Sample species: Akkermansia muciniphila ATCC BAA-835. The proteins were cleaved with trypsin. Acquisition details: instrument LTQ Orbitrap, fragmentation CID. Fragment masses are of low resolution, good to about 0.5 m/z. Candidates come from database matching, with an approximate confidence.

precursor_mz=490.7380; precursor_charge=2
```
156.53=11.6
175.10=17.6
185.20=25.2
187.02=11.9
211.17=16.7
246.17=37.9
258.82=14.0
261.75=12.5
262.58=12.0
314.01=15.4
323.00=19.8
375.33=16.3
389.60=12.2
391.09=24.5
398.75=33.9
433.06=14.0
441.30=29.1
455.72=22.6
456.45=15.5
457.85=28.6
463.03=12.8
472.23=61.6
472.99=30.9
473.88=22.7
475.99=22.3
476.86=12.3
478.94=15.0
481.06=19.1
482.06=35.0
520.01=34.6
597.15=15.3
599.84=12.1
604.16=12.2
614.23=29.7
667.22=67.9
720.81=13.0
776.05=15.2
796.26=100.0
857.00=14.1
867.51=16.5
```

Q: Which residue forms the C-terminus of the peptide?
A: R, that is, arginine.

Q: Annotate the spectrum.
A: 175.10 is y1 +R; 391.09 is y3 +ES; 520.01 is y4 +E; 667.22 is y5 +F; 796.26 is y6 +E; 398.75 is y6++; 867.51 is y7 +A; 185.20 is b2 +LA; 314.01 is b3 +E; 482.06 is precursor-H2O++

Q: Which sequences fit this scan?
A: {"LAEFEESR": "99%"}

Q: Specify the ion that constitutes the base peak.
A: The peak at m/z 796.26 belongs to y6, i.e. the last 6 residues (EFEESR), charge 1+.

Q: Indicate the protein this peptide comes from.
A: Signal peptidase I (Amuc_1465, B2UL14), residues 69 to 76.

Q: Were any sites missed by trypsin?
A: No missed cleavages.

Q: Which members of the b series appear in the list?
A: b2 and b3.